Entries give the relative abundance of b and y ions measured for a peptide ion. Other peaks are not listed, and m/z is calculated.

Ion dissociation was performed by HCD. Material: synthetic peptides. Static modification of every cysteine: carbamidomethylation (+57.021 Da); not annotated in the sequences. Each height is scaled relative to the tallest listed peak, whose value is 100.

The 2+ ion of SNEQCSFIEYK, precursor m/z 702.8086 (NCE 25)
-----
147.113 [21] "y1"
202.082 [65] "b2"
310.176 [58] "y2"
331.125 [47] "b3"
439.219 [64] "y3"
459.183 [18] "b4"
473.721 [5] "y7^2"
537.750 [11] "y8^2"
552.303 [29] "y4"
602.271 [13] "y9^2"
619.214 [10] "b5"
659.293 [7] "y10^2"
699.371 [23] "y5"
706.246 [2] "b6"
786.403 [55] "y6"
853.315 [5] "b7"
946.434 [100] "y7"
966.399 [6] "b8"
1074.492 [54] "y8"
1095.441 [7] "b9"
1203.535 [42] "y9"
1258.505 [2] "b10"
-----

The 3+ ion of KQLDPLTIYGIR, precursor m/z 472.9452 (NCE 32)
-----
175.119 [28] "y1"
243.140 [4] "b4^2"
254.648 [3] "y4^2"
257.161 [4] "b2"
288.203 [3] "y2"
291.666 [4] "b5^2"
345.224 [44] "y3"
370.245 [8] "b3"
398.732 [3] "b7^2"
485.272 [43] "b4"
508.288 [100] "y4"
582.325 [19] "b5"
621.372 [33] "y5"
695.409 [20] "b6"
722.420 [42] "y6"
796.456 [15] "b7"
909.540 [4] "b8"
-----

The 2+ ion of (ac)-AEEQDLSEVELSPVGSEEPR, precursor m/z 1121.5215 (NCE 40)
-----
175.119 [29] "y1"
243.098 [32] "b2"
272.172 [100] "y2"
372.140 [41] "b3"
401.214 [13] "y3"
500.199 [12] "b4"
530.257 [3] "y4"
615.226 [43] "b5"
617.289 [6] "y5"
674.310 [17] "y6"
728.310 [6] "b6"
870.432 [56] "y8"
957.464 [47] "y9"
1070.548 [21] "y10"
1199.590 [25] "y11"
1298.659 [13] "y12"
1514.733 [10] "y14"
-----

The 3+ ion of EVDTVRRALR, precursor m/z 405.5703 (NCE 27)
-----
175.119 [23] "y1"
229.118 [6] "b2"
258.174 [13] "y4^2"
288.203 [3] "y2"
336.225 [3] "y5^2"
359.240 [13] "y3"
385.759 [6] "y6^2"
436.283 [39] "y7^2"
493.796 [100] "y8^2"
520.796 [13] "b9^2"
543.331 [23] "y9^2"
-----

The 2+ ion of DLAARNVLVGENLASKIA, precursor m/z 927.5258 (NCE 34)
-----
203.139 [9] "y2"
229.118 [12] "b2"
300.155 [9] "b3"
331.234 [27] "y3"
371.193 [2] "b4"
418.266 [19] "y4"
476.782 [10] "b9^2"
489.303 [7] "y5"
505.293 [7] "b10^2"
527.294 [9] "b5"
569.814 [12] "b11^2"
602.387 [2] "y6"
626.836 [13] "b12^2"
641.337 [7] "b6"
683.378 [45] "b13^2"
716.430 [3] "y7"
718.896 [3] "b14^2"
740.405 [29] "b7"
762.412 [2] "b15^2"
826.460 [5] "b16^2"
853.489 [63] "b8"
870.012 [5] "y17^2"
883.002 [66] "b17^2"
902.494 [7] "y9"
952.557 [100] "b9"
1001.563 [4] "y10"
1009.579 [16] "b10"
1114.647 [2] "y11"
1138.621 [34] "b11"
1252.664 [44] "b12"
1365.749 [17] "b13"
1436.786 [28] "b14"
1523.818 [9] "b15"
-----

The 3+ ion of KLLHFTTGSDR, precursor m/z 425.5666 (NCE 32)
-----
175.119 [41] "y1"
246.668 [6] "b4^2"
268.127 [3] "y5^2"
290.146 [5] "y2"
320.202 [3] "b5^2"
355.270 [4] "b3"
377.178 [9] "y3"
434.199 [66] "y4"
460.715 [45] "y8^2"
492.329 [48] "b4"
517.257 [9] "y9^2"
535.247 [100] "y5"
573.799 [7] "y10^2"
636.295 [92] "y6"
639.398 [3] "b5"
783.363 [57] "y7"
920.422 [9] "y8"
-----

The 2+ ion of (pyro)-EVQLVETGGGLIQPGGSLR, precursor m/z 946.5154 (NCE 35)
-----
175.119 [7] "y1"
211.108 [4] "b2"
288.203 [3] "y2"
339.166 [100] "b3"
375.235 [1] "y3"
432.257 [2] "y4"
452.250 [60] "b4"
489.278 [2] "y5"
499.293 [2] "y10^2"
551.319 [28] "b5"
586.331 [60] "y6"
680.361 [7] "b6"
714.389 [22] "y7"
781.409 [3] "b7"
827.473 [13] "y8"
895.452 [2] "b9"
940.557 [4] "y9"
952.473 [3] "b10"
997.579 [7] "y10"
1054.600 [12] "y11"
1111.622 [20] "y12"
1212.670 [20] "y13"
1341.712 [31] "y14"
1440.781 [6] "y15"
-----

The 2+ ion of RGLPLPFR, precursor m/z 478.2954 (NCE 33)
-----
175.119 [100] "y1"
212.637 [4] "b4^2"
214.130 [3] "b2"
269.179 [2] "b5^2"
315.192 [4] "y5^2"
317.705 [4] "b6^2"
322.187 [2] "y2"
327.214 [16] "b3"
419.240 [16] "y3"
424.267 [3] "b4"
532.324 [3] "y4"
537.351 [96] "b5"
629.377 [46] "y5"
634.404 [3] "b6"
742.461 [11] "y6"
781.472 [29] "b7"
799.482 [43] "y7"
-----

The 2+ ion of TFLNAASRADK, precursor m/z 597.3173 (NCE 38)
-----
147.113 [9] "y1"
249.123 [100] "b2"
262.140 [4] "y2"
333.177 [5] "y3"
359.696 [4] "y7^2"
362.207 [7] "b3"
416.717 [9] "y8^2"
431.233 [2] "b8^2"
473.259 [10] "y9^2"
476.250 [2] "b4"
489.278 [3] "y4"
546.793 [3] "y10^2"
547.287 [4] "b5"
576.310 [15] "y5"
647.347 [35] "y6"
718.384 [40] "y7"
832.427 [74] "y8"
861.458 [1] "b8"
945.511 [50] "y9"
1047.522 [3] "b10"
1092.580 [2] "y10"
-----

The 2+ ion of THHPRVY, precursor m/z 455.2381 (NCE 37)
-----
182.081 [10] "y1"
239.114 [61] "b2"
336.185 [9] "y5^2"
376.173 [7] "b3"
404.714 [4] "y6^2"
437.251 [11] "y3"
534.303 [100] "y4"
671.362 [90] "y5"
-----

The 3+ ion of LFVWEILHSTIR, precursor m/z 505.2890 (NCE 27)
-----
175.119 [3] "y1"
261.160 [55] "b2"
360.228 [4] "b3"
363.716 [4] "y6^2"
420.259 [8] "y7^2"
476.283 [11] "y4"
484.780 [21] "y8^2"
577.819 [68] "y9^2"
613.342 [23] "y5"
627.354 [100] "y10^2"
700.888 [27] "y11^2"
726.426 [20] "y6"
839.510 [14] "y7"
968.552 [18] "y8"
1154.632 [4] "y9"
-----

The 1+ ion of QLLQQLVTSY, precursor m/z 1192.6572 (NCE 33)
-----
242.150 [94] "b2"
355.234 [64] "b3"
483.293 [100] "b4"
611.351 [36] "b5"
724.435 [49] "b6"
823.504 [25] "b7"
-----